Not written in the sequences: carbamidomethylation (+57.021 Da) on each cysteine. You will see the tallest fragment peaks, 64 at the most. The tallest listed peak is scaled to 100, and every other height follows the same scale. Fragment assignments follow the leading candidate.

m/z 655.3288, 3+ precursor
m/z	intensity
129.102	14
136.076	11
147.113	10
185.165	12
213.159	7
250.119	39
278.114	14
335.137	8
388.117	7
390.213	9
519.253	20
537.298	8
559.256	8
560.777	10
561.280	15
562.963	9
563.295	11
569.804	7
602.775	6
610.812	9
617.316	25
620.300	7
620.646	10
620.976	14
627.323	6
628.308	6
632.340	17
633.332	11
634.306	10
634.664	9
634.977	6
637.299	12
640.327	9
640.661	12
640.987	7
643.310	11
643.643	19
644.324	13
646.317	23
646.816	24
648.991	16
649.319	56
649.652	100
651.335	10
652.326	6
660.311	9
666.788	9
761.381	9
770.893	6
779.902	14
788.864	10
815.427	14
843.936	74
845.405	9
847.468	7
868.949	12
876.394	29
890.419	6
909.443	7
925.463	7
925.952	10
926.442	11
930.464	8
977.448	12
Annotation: 147.113 = y1+, 847.468 = y7+, 569.804 = y10++, 651.335 = y11++, 779.902 = y13++, 815.427 = y14++, 843.936 = y15++, 562.963 = y15+++, 925.463 = y16++, 617.316 = y16+++, 278.114 = b2+, 335.137 = b3+, 559.256 = b10++, 602.775 = b11++, 788.864 = b14++, 845.405 = b15++, 909.443 = b16++, 129.102 = y1-H2O+, 770.893 = y13-H2O++, 643.310 = b12-H2O++, 250.119 = a2+, 649.319 = p-H2O+++, 649.652 = p-NH3+++, 136.076 = Y immonium, 563.295 = y15+++ isotope
Call: NYGAEKYGPHSVCLIQK (99%)
Calculated monoisotopic mass: 1962.9622 Da
Share of listed intensity explained: 52%
Backbone bonds with an ion: 11 of 16
Residues whose order the peaks leave open: E5-K6, G8-H10, V12-L14

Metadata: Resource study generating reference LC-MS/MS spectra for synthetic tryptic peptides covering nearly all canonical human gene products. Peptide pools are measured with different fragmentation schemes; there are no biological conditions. Sample conditions: run type: standard. Precursors were fragmented using HCD. These are synthetic peptides, not a digest.